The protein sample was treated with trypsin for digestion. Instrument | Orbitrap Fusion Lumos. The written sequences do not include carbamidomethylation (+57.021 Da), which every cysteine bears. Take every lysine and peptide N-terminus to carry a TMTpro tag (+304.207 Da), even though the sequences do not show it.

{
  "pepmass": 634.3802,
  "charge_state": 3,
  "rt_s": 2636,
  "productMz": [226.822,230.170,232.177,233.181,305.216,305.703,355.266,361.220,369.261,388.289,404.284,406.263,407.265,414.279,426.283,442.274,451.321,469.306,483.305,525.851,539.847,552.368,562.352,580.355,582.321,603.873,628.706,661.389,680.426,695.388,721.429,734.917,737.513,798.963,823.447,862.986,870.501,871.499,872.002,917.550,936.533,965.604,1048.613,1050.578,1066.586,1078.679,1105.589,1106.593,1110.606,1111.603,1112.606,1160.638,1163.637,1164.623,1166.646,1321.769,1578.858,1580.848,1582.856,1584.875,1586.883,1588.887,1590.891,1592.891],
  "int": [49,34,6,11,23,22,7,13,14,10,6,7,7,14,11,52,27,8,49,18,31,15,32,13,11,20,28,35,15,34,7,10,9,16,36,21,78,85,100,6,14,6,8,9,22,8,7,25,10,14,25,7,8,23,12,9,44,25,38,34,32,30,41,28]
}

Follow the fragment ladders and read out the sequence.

Converting the precursor at m/z 634.3802 (3+) to neutral mass gives 1900.119 Da.

y ladder (C-terminus first), start = water + proton (19.018):
y1 451.321: +432.303 = K(+304.21)
y2 580.355: +129.034 = a gap consistent with E
y3 695.388: +115.033 = D
y4 823.447: +128.059 = Q
y5 936.533: +113.086 = L/I
y6 1050.578: +114.045 = N
y7 1164.623: +114.045 = N
Between the last y ion and the whole peptide (MH+): 736.50 = K(+304.21) with the terminal +304.21

b ladder, starting at 1.007 for a proton, read from the N-terminus:
b1 737.513: +736.506 = K(+304.21) with the terminal +304.21
b3 965.604: +228.091 = a gap that may be M + P, or N + N (this step gives no order)
b4 1078.679: +113.075 = L/I
b6 1321.769: +243.090 = a gap that may be D + Q, or E + N, or G + W (this step gives no order)
Subtract the last b ion from the whole peptide (MH+, less water): 561.35 = a gap that may be E + K(+304.21) (this step gives no order)

The steps fix KNNLQD<129.034>K, where a mass stands for residues that they leave open. L stands for leucine or isoleucine, which have the same mass.

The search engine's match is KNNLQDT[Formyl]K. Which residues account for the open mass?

129.034 Da is T[Formyl], whose residues add up to 129.043.
Calculated mass 1900.120 Da; observed 1900.119 Da.

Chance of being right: 0.90
Peaks accounted for: 483.305 is b3++; 823.447 is y4; 661.389 is b6++; 695.388 is y3; 562.352 is y2-H2O; 539.847 is b4++; 628.706 is prec-NH3+++; 451.321 is y1; 305.216 is tag ion; 1164.623 is y7; 603.873 is b5++; 369.261 is b1++; 936.533 is y5; 580.355 is y2; 426.283 is b2++; 737.513 is b1; 1321.769 is b6; 1050.578 is y6; 1078.679 is b4; 965.604 is b3